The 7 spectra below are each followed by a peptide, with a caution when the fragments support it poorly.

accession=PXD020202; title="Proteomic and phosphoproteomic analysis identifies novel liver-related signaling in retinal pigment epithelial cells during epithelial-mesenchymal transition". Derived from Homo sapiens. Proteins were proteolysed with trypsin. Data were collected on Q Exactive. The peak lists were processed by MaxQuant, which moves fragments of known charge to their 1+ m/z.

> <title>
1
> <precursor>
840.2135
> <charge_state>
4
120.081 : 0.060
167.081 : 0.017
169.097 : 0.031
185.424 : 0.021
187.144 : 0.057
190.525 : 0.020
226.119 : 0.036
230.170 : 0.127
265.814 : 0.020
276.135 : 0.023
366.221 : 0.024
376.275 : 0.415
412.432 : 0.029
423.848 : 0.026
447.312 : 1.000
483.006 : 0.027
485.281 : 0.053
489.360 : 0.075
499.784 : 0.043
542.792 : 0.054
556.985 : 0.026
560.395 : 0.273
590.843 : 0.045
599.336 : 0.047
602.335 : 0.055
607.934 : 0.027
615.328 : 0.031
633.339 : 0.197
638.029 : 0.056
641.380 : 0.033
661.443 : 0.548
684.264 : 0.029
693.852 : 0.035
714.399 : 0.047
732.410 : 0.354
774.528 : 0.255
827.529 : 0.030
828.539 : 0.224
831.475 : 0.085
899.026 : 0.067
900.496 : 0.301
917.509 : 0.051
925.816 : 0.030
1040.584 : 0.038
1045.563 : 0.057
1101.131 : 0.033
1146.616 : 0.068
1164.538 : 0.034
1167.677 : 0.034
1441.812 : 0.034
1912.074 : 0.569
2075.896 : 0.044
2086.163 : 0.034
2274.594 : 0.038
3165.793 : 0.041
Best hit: (+229.16)-NTSTVVS(+79.97)PSLLEK(+229.16)DPAFQMITIAK(+229.16) (confidence 98%)
Matched intensity: 75%
Precursor neutral mass: 3356.825 Da
Identified fragments: 447.312 -> y2 | 1912.074 -> b14-H3PO4 | 661.443 -> y4 | 376.275 -> y1 | 732.410 -> b5 | 900.496 -> b7-H3PO4 | 560.395 -> y3 | 774.528 -> y5 | 633.339 -> b4 | 230.170 -> intact tag | 831.475 -> b6 | 899.026 -> b13-H3PO4(2+) | 120.081 -> immonium F | 602.335 -> internal-EK(+229.16)D | 714.399 -> b5-H2O | 1040.584 -> b16-H3PO4(2+) | 1164.538 -> b9-H2O | 641.380 -> internal-K(+229.16)DPA | 615.328 -> b4-H2O | 169.097 -> internal-PA | 276.135 -> internal-FQ

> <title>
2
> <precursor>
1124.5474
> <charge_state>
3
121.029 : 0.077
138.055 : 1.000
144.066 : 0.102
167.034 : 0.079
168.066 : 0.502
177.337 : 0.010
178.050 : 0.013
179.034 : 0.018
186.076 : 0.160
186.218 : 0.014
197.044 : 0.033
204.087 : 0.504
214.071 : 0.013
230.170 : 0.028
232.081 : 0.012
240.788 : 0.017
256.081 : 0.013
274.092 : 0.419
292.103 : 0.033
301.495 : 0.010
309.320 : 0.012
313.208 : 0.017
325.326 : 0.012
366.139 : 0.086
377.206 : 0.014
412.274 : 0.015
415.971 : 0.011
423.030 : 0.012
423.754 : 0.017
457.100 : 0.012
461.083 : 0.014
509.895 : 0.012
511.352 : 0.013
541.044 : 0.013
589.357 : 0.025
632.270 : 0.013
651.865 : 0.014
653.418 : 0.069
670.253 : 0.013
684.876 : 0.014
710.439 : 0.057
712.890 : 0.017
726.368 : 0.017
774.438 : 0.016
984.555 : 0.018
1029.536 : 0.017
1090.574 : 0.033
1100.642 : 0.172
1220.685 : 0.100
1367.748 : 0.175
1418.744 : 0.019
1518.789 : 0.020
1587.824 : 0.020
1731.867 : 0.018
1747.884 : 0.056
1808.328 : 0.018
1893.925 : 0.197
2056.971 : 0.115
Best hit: (+229.16)-M(+15.99)VIQGPSS(+79.97)PQGEAM(+15.99)VTDVLEDQK(+229.16)EGR (confidence 65%); (+229.16)-M(+15.99)VIQGPS(+79.97)SPQGEAM(+15.99)VTDVLEDQK(+229.16)EGR (confidence 25%)
Precursor neutral mass: 3370.620 Da
Identified fragments, assuming the first: 653.418 -> b4-CH4SO | 710.439 -> b5-CH4SO | 1747.884 -> y13-NH3 | 1090.574 -> y7 | 230.170 -> intact tag | 589.357 -> b3 | 1518.789 -> y11 | 423.754 -> y5(2+) | 774.438 -> b5 | 412.274 -> b2-CH4SO | 651.865 -> y9(2+) | 377.206 -> b1

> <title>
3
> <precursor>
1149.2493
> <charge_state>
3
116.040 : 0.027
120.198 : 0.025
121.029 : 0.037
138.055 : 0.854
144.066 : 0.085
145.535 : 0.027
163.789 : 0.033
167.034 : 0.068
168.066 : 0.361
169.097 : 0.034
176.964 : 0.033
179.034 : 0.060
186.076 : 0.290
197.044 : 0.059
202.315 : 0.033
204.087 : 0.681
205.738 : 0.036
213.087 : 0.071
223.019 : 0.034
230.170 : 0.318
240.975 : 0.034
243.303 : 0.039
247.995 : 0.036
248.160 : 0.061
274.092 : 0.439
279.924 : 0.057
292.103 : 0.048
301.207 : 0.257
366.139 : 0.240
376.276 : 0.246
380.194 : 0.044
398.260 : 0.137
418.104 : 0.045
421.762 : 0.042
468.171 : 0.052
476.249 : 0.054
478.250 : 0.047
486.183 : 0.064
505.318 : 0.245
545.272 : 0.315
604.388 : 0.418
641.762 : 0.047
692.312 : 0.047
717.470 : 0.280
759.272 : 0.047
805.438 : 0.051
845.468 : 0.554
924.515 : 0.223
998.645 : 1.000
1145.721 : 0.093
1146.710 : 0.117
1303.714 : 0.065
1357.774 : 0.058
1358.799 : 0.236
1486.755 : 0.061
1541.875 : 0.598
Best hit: (+229.16)-APPPPSS(+79.97)PPPGGAPDGSEPSPDFPALLVEK(+229.16) (confidence 70%); (+229.16)-APPPPS(+79.97)SPPPGGAPDGSEPSPDFPALLVEK(+229.16) (confidence 15%)
Precursor neutral mass: 3444.726 Da
Identified fragments, assuming the first: 998.645 -> y7 | 1541.875 -> y12 | 845.468 -> b7-H3PO4 | 604.388 -> y3 | 230.170 -> intact tag | 717.470 -> y4 | 301.207 -> b1 | 376.276 -> y1 | 505.318 -> y2 | 398.260 -> b2 | 1145.721 -> y8 | 213.087 -> internal-PD | 486.183 -> internal-PDGSE | 476.249 -> internal-PPPPS | 380.194 -> internal-PPGGA | 169.097 -> internal-AP

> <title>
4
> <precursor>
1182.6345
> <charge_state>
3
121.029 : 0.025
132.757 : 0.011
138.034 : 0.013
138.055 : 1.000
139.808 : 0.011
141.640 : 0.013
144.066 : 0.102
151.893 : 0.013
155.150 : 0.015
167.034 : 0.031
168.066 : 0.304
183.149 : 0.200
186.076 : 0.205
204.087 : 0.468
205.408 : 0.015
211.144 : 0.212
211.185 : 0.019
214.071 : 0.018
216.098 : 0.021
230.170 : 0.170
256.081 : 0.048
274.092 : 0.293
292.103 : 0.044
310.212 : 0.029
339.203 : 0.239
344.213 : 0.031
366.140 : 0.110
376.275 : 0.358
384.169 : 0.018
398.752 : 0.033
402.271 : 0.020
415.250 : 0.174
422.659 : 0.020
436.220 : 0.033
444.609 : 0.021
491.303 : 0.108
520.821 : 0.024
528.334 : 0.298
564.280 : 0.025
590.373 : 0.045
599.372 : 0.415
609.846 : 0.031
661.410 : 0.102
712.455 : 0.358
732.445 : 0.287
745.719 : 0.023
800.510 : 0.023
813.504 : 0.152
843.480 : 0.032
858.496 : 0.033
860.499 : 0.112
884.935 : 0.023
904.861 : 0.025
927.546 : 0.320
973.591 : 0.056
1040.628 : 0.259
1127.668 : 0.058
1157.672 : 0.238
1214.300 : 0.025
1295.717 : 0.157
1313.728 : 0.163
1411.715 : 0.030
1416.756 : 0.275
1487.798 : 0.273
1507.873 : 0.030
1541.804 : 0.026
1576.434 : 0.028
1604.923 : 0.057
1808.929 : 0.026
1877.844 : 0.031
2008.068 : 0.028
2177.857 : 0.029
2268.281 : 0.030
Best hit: (+229.16)-NAIAITNISSSDAPLQPLVSS(+79.97)PSLQAAVDK(+229.16) (confidence 85%); (+229.16)-NAIAITNISSSDAPLQPLVS(+79.97)SPSLQAAVDK(+229.16) (confidence 15%)
Matched intensity: 58%
Precursor neutral mass: 3544.882 Da
Identified fragments, assuming the first: 599.372 -> b4 | 712.455 -> b5 | 376.275 -> y1 | 927.546 -> b7 | 528.334 -> b3 | 732.445 -> y5 | 1416.756 -> b12 | 1487.798 -> b13 | 1040.628 -> b8 | 339.203 -> internal-PLQ | 1157.672 -> y9 | 211.144 -> internal-PL | 183.149 -> internal-PL-CO | 415.250 -> b2 | 230.170 -> intact tag | 1313.728 -> y11-H3PO4 | 813.504 -> b6 | 860.499 -> y6 | 491.303 -> y2 | 661.410 -> y4 | 1127.668 -> b9 | 973.591 -> y7 | 590.373 -> y3 | 843.480 -> y6-NH3 | 344.213 -> b1 | 1411.715 -> y11 | 310.212 -> internal-PLV | 216.098 -> internal-TN

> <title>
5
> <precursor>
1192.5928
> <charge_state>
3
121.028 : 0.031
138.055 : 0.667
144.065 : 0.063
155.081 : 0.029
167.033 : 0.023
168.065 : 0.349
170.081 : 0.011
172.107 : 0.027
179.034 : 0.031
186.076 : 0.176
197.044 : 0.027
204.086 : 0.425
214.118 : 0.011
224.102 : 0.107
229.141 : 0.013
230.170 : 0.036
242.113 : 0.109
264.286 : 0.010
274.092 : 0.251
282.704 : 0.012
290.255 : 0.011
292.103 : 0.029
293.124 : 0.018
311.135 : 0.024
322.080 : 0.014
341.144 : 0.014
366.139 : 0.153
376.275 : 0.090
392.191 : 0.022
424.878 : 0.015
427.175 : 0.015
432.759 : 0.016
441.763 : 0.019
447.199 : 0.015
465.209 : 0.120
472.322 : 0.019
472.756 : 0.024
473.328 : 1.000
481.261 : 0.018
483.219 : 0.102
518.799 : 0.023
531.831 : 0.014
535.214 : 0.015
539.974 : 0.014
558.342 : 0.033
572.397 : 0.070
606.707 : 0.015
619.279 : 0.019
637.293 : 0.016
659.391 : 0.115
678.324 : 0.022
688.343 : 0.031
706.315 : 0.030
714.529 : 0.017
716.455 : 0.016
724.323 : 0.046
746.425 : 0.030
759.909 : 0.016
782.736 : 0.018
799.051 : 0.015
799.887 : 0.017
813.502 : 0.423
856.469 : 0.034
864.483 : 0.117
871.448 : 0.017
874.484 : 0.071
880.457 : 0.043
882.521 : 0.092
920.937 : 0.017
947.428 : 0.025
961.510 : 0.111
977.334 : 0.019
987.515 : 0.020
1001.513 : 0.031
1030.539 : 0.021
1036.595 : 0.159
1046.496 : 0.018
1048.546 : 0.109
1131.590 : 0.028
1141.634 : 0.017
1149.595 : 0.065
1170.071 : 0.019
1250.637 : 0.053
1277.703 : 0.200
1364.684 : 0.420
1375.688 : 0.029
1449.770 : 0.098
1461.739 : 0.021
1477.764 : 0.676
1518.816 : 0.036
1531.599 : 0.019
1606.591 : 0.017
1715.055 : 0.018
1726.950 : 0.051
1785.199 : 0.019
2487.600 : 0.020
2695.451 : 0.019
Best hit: (+229.16)-TNLTSQSSTTNLPGSPGSPGSPGSPGS(+79.97)PGSVPK(+229.16) (confidence 99%)
Matched intensity: 58%
Precursor neutral mass: 3574.757 Da
Identified fragments: 473.328 -> y2 | 1477.764 -> b12 | 813.502 -> y6 | 1364.684 -> b11 | 1277.703 -> y12-H3PO4 | 1036.595 -> y9-H3PO4 | 659.391 -> b4 | 961.510 -> b7 | 242.113 -> internal-PGS | 1048.546 -> b8 | 224.102 -> internal-PGS-H2O | 483.219 -> internal-PGSPGS | 1449.770 -> a12 | 882.521 -> y7-H3PO4 | 376.275 -> y1 | 874.484 -> b6 | 572.397 -> y3 | 1149.595 -> b9 | 1250.637 -> b10 | 880.457 -> y18-H3PO4(2+) | 230.170 -> intact tag | 1518.816 -> y15-H3PO4 | 856.469 -> b6-H2O | 558.342 -> b3 | 688.343 -> y12(2+) | 746.425 -> b5 | 1375.688 -> y12 | 155.081 -> internal-PG | 1131.590 -> b9-H2O | 518.799 -> y9-H3PO4(2+) | 1030.539 -> b8-H2O | 441.763 -> y7-H3PO4(2+) | 920.937 -> y18-NH3(2+) | 799.887 -> y15-H2O(2+) | 759.909 -> y15-H3PO4(2+) | 716.455 -> y5 | 322.080 -> internal-PGS(+79.97)

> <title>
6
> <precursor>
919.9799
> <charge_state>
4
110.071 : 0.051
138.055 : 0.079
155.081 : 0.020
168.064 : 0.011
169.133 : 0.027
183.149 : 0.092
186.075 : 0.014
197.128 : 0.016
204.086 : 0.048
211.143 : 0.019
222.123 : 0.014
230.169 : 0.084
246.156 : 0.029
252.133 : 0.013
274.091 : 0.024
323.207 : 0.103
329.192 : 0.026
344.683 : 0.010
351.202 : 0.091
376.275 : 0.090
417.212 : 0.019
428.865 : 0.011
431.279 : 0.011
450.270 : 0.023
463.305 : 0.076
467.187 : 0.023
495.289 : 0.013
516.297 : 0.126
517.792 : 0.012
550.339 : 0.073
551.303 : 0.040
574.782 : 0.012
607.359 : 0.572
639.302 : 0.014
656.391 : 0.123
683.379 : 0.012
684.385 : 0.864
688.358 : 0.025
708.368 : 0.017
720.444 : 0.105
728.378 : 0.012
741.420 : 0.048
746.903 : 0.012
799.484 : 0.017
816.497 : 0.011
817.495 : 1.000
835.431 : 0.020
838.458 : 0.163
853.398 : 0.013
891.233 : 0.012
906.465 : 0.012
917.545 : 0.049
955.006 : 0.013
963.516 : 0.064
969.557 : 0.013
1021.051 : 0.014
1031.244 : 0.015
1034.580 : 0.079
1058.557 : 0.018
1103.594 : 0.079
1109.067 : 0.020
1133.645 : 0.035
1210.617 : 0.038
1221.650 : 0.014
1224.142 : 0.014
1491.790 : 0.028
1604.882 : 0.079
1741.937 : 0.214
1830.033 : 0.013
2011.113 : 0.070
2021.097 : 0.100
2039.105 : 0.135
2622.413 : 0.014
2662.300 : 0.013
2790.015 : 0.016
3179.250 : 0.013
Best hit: (+229.16)-ASAGPAPGPVVTAEGLHPSLPS(+79.97)PTGNSTPLGSSK(+229.16) (confidence 30%); (+229.16)-ASAGPAPGPVVTAEGLHPSLPSPTGNST(+79.97)PLGSSK(+229.16) (confidence 25%); (+229.16)-ASAGPAPGPVVTAEGLHPSLPSPTGNS(+79.97)TPLGSSK(+229.16) (confidence 25%)
Precursor neutral mass: 3675.890 Da
Identified fragments, assuming the first: 817.495 -> y6 | 684.385 -> b6 | 607.359 -> y4 | 1741.937 -> b17 | 838.458 -> b8 | 2039.105 -> b20 | 516.297 -> b4 | 656.391 -> a6 | 720.444 -> y5 | 2021.097 -> b20-H2O | 183.149 -> internal-LP-CO | 351.202 -> internal-PGPV | 376.275 -> y1 | 230.169 -> intact tag | 1034.580 -> b10 | 1604.882 -> b16 | 463.305 -> y2 | 550.339 -> y3 | 2011.113 -> a20 | 963.516 -> b19(2+) | 110.071 -> immonium H | 551.303 -> y9-H2O(2+) | 1133.645 -> b11 | 1491.790 -> b15 | 169.133 -> internal-PV-CO | 450.270 -> internal-PGPVV | 155.081 -> internal-GP | 211.143 -> internal-LP | 799.484 -> y6-H2O | 197.128 -> internal-PV | 252.133 -> internal-PGP | 431.279 -> a3

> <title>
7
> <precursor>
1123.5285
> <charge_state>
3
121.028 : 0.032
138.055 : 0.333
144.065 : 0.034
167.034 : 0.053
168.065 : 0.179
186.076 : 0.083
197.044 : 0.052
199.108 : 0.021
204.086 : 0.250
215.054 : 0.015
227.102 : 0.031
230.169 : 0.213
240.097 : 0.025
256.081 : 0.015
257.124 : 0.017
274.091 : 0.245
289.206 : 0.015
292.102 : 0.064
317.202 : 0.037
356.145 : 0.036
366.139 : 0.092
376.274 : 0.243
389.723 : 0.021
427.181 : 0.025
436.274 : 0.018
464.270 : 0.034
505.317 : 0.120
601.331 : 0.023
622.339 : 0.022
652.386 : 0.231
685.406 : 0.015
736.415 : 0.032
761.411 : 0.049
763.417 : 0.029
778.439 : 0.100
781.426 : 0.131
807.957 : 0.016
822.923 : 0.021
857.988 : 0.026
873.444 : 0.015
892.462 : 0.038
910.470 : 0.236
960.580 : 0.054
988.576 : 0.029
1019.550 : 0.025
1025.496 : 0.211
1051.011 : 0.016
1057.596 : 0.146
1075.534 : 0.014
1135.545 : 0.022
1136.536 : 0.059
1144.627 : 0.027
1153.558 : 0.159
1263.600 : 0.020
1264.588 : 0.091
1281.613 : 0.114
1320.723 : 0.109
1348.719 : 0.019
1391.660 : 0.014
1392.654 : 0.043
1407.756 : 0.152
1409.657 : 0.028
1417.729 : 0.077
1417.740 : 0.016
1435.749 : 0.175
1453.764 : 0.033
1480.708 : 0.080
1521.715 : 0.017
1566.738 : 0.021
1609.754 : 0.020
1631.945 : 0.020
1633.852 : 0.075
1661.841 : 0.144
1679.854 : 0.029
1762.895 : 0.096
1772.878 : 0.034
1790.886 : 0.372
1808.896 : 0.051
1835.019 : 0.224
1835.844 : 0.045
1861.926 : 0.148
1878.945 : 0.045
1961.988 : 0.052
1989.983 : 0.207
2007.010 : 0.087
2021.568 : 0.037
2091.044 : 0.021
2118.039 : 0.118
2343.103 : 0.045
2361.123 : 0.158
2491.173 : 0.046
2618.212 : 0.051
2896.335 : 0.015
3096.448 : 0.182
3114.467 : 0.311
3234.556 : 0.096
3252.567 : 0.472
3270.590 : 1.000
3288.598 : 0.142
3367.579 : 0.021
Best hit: (+229.16)-SFGTRPLS(+79.97)SGFSPEEAQQQDEEFEK(+229.16) (confidence 55%); (+229.16)-SFGTRPLSS(+79.97)GFSPEEAQQQDEEFEK(+229.16) (confidence 20%); (+229.16)-SFGTRPLSSGFS(+79.97)PEEAQQQDEEFEK(+229.16) (confidence 20%)
Precursor neutral mass: 3367.564 Da
Identified fragments, assuming the first: 1790.886 -> b15-H3PO4 | 376.274 -> y1 | 910.470 -> y5 | 652.386 -> y3 | 230.169 -> intact tag | 1025.496 -> y6 | 1989.983 -> b17-H3PO4 | 1435.749 -> b12-H3PO4 | 1153.558 -> y7 | 2361.123 -> b20-H3PO4 | 1861.926 -> b16-H3PO4 | 1057.596 -> b8-H3PO4 | 1661.841 -> b14-H3PO4 | 781.426 -> y4 | 505.317 -> y2 | 2118.039 -> b18-H3PO4 | 1281.613 -> y8 | 778.439 -> b5 | 1264.588 -> y8-NH3 | 1480.708 -> y10 | 1136.536 -> y7-NH3 | 960.580 -> a7 | 761.411 -> b5-NH3 | 1835.844 -> y13 | 1392.654 -> y9-NH3 | 892.462 -> y5-H2O | 317.202 -> b1 | 356.145 -> internal-PEE | 464.270 -> b2 | 227.102 -> internal-PE | 763.417 -> y4-H2O | 988.576 -> b7 | 1144.627 -> b9-H3PO4 | 427.181 -> internal-PEEA | 601.331 -> b10-H3PO4(2+) | 1135.545 -> y7-H2O | 622.339 -> b4 | 389.723 -> b5(2+) | 199.108 -> internal-PE-CO | 1609.754 -> y11 | 1263.600 -> y8-H2O | 1348.719 -> b11-H3PO4 | 436.274 -> a2 | 257.124 -> internal-QQ | 289.206 -> a1 | 1391.660 -> y9-H2O